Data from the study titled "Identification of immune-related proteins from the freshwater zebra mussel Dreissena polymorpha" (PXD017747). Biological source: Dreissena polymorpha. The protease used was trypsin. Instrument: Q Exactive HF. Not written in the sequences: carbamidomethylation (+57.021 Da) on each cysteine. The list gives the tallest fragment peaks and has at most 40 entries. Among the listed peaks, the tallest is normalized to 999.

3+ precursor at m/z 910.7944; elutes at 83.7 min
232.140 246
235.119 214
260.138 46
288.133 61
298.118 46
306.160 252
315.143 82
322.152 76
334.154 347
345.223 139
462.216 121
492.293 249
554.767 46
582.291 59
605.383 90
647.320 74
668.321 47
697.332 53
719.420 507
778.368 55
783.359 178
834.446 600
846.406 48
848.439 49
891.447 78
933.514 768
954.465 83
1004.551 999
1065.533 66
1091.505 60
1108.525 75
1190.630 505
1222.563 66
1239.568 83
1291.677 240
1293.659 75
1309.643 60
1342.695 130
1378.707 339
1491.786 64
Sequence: FWQPHSPGK(carb)MLSTWAVDNLFIGR
Assignment confidence: 90%
Other candidates: n/a
PTMs: carbamylation on K9; Formula: C127H184N34O32S; Calculated mass: 2729.3537 Da; Precursor mass error: +2.8 ppm; Explained intensity: 88%; Bond coverage: 16 of 22; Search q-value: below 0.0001; From protein: Reelin (DPMN_131701, A0A9D4FR46); Taxon: Dreissena polymorpha; Order taken from the database: F1-W2, P4-S6, P7-K9, G22-R23
Ions assigned:
| m/z | ion |
|---|---|
| 1004.551 | y9 |
| 933.514 | y8 |
| 834.446 | y7 |
| 719.420 | y6 |
| 1190.630 | y10 |
| 334.154 | b2 |
| 1378.707 | y12 |
| 306.160 | a2 |
| 492.293 | y4 |
| 232.140 | y2 |
| 1291.677 | y11 |
| 235.119 | int PH |
| 783.359 | b6 |
| 345.223 | y3 |
| 462.216 | b3 |
| 605.383 | y5 |
| 1239.568 | b10 |
| 315.143 | int WQ |
| 322.152 | int PHS |
| 1108.525 | b9 |
| 647.320 | int PHSPGK(carb) |
| 1491.786 | y13 |
| 288.133 | int TW |
| 1091.505 | b9-17 |
| 668.321 | b11-17^2+ |
| 260.138 | int TW-28 |
| 554.767 | b9^2+ |